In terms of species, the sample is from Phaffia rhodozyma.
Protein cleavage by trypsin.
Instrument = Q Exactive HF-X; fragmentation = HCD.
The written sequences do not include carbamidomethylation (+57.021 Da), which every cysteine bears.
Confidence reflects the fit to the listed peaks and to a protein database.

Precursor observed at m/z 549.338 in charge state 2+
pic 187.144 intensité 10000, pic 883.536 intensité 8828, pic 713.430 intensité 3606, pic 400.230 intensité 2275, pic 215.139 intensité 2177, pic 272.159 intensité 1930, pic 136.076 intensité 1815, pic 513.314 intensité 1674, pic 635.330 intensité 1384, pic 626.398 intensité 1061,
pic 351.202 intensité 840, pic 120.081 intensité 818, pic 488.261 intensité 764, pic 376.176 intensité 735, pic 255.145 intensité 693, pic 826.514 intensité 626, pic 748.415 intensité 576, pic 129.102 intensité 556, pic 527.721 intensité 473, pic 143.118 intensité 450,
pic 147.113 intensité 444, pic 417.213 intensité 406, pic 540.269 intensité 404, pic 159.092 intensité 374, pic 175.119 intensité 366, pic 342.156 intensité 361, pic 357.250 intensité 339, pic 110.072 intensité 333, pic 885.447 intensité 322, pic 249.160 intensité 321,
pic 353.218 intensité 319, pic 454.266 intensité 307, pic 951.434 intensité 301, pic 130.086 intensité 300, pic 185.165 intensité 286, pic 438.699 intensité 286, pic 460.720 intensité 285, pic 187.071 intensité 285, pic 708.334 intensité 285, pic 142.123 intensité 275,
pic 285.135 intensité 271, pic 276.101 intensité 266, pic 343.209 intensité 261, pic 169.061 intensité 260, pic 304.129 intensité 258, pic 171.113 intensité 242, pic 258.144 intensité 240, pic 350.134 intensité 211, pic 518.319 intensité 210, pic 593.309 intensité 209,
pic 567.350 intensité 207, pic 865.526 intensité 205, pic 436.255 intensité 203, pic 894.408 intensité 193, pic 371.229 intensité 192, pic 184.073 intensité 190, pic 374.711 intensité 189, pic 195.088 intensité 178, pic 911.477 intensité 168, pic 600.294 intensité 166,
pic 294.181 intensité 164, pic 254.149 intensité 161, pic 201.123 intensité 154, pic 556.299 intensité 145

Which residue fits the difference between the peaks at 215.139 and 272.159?
The difference is 57.020, which corresponds to glycine (G), residue mass 57.021.

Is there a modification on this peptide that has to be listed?
No reportable modification.

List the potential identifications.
{"TIGLSLLGAPR": "99%"}

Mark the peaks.
143.12: IG-CO internal, 171.11: IG internal, 175.12: y1+, 187.14: a2+, 201.12: LS internal, 215.14: b2+, 254.15: b3-H2O+, 255.15: y2-NH3+, 258.14: GLS internal, 272.16: b3+, 343.21: y3+, 371.23: IGLS internal, 400.23: y4+, 454.27: b5-H2O+, 513.31: y5+, 567.35: b6-H2O+, 626.40: y6+, 713.43: y7+, 865.53: y9-H2O+, 883.54: y9+

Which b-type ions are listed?
b2 and b3.

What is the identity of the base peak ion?
The signal at m/z 187.144 corresponds to a2+, namely the first 2 residues (TI), charge 1+, minus CO.